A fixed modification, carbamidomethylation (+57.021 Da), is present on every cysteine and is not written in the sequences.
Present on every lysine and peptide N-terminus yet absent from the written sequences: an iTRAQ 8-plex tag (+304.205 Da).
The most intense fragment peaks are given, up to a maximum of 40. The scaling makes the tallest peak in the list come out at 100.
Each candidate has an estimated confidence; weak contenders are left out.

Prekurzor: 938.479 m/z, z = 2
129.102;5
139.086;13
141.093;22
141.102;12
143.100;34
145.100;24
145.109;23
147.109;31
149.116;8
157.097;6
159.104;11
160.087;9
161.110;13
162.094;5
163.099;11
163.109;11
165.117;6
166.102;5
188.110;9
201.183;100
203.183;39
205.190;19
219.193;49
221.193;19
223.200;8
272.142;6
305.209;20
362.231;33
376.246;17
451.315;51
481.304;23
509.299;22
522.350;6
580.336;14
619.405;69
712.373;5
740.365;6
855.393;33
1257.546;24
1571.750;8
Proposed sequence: GFACDWTDPAK
Probability: 99%
Could also be: none in contention
Formula: C70[13C]14H126N20[15N]2O24S | Monoisotopic mass: 1874.9446 Da | Protein: ABC-type urea transport system substrate-binding protein (MAE_06220, B0JPD3) | Position in protein: 419-429 | Species: Microcystis aeruginosa
What each peak is: 619.405 -> y3, 451.315 -> y1, 362.231 -> b1, 855.393 -> b5, 1257.546 -> b8, 481.304 -> a2, 509.299 -> b2, 305.209 -> cleaved tag, 580.336 -> b3, 522.350 -> y2, 740.365 -> b4, 712.373 -> a4

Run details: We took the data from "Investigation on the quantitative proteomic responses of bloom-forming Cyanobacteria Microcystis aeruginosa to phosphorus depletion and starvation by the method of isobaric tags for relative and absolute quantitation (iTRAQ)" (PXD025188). Source organism: Microcystis aeruginosa. Conditions of this sample: strain: FACHB-905; material: cells; medium: BG-11 with varied phosphorus; time: 7 days; mixed conditions: phosphorus 5.4 mg/L (2 replicates), 0.054 mg/L (3 replicates), 0 mg/L (3 replicates); fraction: SCX fraction 6. The peptides result from digestion with trypsin. Instrument: Q Exactive HF; fragmentation: HCD.